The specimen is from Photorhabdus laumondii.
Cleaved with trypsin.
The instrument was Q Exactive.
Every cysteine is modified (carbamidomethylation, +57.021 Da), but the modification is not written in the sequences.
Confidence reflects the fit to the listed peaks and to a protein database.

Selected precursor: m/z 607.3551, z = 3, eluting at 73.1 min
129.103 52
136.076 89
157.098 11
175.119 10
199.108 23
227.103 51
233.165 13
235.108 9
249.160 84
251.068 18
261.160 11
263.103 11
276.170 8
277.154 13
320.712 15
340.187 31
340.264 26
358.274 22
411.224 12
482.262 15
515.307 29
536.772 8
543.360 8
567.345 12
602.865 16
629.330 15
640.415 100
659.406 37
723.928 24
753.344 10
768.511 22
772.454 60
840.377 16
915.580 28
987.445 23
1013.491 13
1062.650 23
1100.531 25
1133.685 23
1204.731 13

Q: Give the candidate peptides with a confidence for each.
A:
  LYPELAAFFKPALLAR	99%

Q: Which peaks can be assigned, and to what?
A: 175.119 y1 | 543.360 y5 | 640.415 y6 | 320.712 y6^2 | 768.511 y7 | 915.580 y8 | 1062.650 y9 | 1133.685 y10 | 567.345 y10^2 | 1204.731 y11 | 602.865 y11^2 | 659.406 y12^2 | 723.928 y13^2 | 772.454 y14^2 | 515.307 y14^3 | 277.154 b2 | 249.160 a2 | 199.108 int. PE-CO | 227.103 int. PE | 276.170 int. FK | 340.187 int. PEL | 411.224 int. PELA | 482.262 int. PELAA | 629.330 int. PELAAF | 136.076 Y immonium